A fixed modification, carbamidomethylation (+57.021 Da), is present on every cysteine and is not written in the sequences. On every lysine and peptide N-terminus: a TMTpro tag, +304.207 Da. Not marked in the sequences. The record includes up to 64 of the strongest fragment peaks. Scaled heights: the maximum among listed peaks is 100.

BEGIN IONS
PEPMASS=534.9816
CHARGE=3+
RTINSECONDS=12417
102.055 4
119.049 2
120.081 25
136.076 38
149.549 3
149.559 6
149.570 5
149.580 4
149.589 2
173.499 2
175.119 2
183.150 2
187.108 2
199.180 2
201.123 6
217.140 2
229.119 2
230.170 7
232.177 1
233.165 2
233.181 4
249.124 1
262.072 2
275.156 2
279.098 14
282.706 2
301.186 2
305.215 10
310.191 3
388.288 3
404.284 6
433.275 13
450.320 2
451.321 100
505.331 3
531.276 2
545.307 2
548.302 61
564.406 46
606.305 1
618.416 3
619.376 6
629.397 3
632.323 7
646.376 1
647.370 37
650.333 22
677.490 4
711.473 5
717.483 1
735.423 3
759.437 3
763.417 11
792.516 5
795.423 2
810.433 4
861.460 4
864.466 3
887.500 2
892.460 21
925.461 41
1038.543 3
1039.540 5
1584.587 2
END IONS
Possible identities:
- QDVYDLLK at M+1 - strong
Modified residues: only the fixed ones | Formula: C61[13C]14H122N12[15N]4O21 | Calculated mass: 1600.9322 Da | Cleavages seen: 7 of 7 | Neutral mass: 1601.923 Da (M+1 peak)
Peak annotations:
imm. Y 136.076
int. DL-CO 201.123
int. DL 229.119
int. YD 279.098
y2++ 282.706
intact tag 305.215
b1 433.275
y1 451.321
b2-NH3 531.276
b2 548.302
y2 564.406
a3 619.376
b3 647.370
y3 677.490
y4 792.516
b4 810.433
b5 925.461
b6 1038.543
b6 isotope 1039.540
Likely also present: EDTLEFLK/3 at m/z 534.98, with b3 650.333, y3 711.473, b4 763.417, b5 892.460

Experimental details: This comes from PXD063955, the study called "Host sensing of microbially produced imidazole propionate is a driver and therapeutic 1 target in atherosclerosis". The sample under study is from Mus musculus. Peptides were generated by digestion with trypsin. Peptides were fragmented with HCD and the spectra were recorded on Orbitrap Fusion.